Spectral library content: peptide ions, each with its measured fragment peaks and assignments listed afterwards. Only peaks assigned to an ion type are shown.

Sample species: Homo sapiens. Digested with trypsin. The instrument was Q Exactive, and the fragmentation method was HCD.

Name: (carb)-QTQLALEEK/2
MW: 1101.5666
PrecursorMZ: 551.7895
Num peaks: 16
129.102 100 y1-H2O
130.086 16 y1-NH3
144.077 10 a1
147.113 21 y1
172.071 19 b1
255.109 7 b2-H2O
256.092 8 b2-NH3
258.144 10 y2-H2O
276.155 16 y2
387.186 12 y3-H2O
405.197 7 y3
518.281 15 y4
589.319 29 y5
702.402 22 y6
813.434 7 y7-NH3
931.509 13 y8
Estimated confidence: high

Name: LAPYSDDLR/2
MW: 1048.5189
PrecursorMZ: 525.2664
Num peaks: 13
136.076 57 Imm-Y
157.133 38 a2
175.119 34 y1
185.128 17 b2
288.203 100 y2
403.230 13 y3
424.199 11 y7-H2O++
433.206 76 y7++
518.255 7 y4
578.209 22 internal PYSDD
605.288 93 y5
768.351 81 y6
865.404 57 y7
Estimated confidence: very high

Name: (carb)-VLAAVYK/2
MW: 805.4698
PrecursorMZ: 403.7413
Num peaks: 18
129.102 21 y1-H2O
130.086 9 y1-NH3
136.075 17 Imm-Y
143.081 63 b1
147.113 20 y1
157.133 5 internal LA-CO
185.128 11 internal LA
242.149 26 internal AAV
256.165 45 b2
292.165 12 y2-H2O
310.176 82 y2
327.202 6 b3
334.175 4 internal AVY
355.233 12 internal LAAV
409.244 22 y3
480.281 36 y4
551.318 100 y5
664.402 81 y6
Estimated confidence: high

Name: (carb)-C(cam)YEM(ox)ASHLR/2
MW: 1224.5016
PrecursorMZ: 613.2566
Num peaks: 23
133.043 39 Imm-C(cam)
136.076 58 Imm-Y
175.119 48 y1
176.049 61 a1
204.044 100 b1
288.202 29 y2
367.107 21 b2
421.202 6 y7-H2O++
425.262 25 y3
440.149 5 internal YEM(ox)
479.738 6 y8-CH4SO++
496.149 6 b3
511.740 17 y8++
512.294 48 y4
581.258 24 parent-CH4SO++
583.330 68 y5
604.743 21 parent-NH3++
666.369 52 y6-CH4SO
730.366 49 y6
795.409 47 y7-CH4SO
859.409 50 y7
958.472 62 y8-CH4SO
1022.472 40 y8
Estimated confidence: high

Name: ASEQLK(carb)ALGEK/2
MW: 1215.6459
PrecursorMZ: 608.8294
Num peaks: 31
129.102 34 y1-H2O
130.086 23 y1-NH3
131.081 20 a2
141.066 23 b2-H2O
143.118 9 internal LG-CO
147.113 37 y1
159.076 33 b2
171.113 11 internal LG
189.087 10 internal SE-CO
199.071 19 internal SE-H2O
217.081 17 internal SE
240.097 32 internal EQ-H2O
258.108 26 internal EQ
270.108 37 b3-H2O
276.155 10 y2
333.176 84 y3
345.140 20 internal SEQ
398.167 10 b4-H2O
416.176 15 b4
446.260 47 y4
456.269 10 y8-H2O++
499.287 19 y5-H2O
517.298 100 y5
529.262 9 b5
671.372 43 y6-NH3
688.396 33 y6
784.455 43 y7-NH3
801.483 39 y7
912.512 28 y8-NH3
929.540 16 y8
1041.559 9 y9-NH3
Estimated confidence: high